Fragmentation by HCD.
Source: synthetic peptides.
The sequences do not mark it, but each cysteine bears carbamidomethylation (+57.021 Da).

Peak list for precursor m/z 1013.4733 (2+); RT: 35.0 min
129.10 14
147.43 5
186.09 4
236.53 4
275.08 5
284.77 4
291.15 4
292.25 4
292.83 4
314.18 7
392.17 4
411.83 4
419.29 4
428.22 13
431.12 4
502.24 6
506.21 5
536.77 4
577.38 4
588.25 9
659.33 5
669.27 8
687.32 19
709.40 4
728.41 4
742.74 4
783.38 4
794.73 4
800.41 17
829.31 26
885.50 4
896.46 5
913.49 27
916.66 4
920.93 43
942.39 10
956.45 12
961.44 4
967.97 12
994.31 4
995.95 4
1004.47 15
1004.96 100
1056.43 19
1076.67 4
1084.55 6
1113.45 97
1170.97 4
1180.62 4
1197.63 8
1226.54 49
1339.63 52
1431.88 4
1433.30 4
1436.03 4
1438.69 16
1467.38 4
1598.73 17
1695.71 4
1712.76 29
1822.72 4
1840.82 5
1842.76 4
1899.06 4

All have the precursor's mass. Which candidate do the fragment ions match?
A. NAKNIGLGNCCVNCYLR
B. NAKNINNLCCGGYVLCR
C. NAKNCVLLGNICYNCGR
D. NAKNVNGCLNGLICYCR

C (NAKNCVLLGNICYNCGR). Counting the matched b and y ions gives 8 for A, 8 for B, 23 for C and 8 for D.

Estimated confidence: 0.99
Assignments: 1004.96: prec-NH3^2, 1113.45: y9, 1339.63: y11, 1226.54: y10, 920.93: y15^2, 1712.76: y14, 913.49: b8, 829.31: y6, 687.32: b6, 1056.43: y8, 1598.73: y13, 800.41: b7, 1438.69: y12, 1004.47: prec-H2O^2, 428.22: b4, 956.45: y16^2, 942.39: y7, 588.25: b5, 1197.63: b11, 669.27: y5, 314.18: b3, 1084.55: b10, 502.24: internal KNCV, 506.21: y4, 659.33: a6, 275.08: internal NC, 896.46: b8-NH3, 783.38: b7-NH3, 885.50: a8, 186.09: b2, 1180.62: b11-NH3, 392.17: y3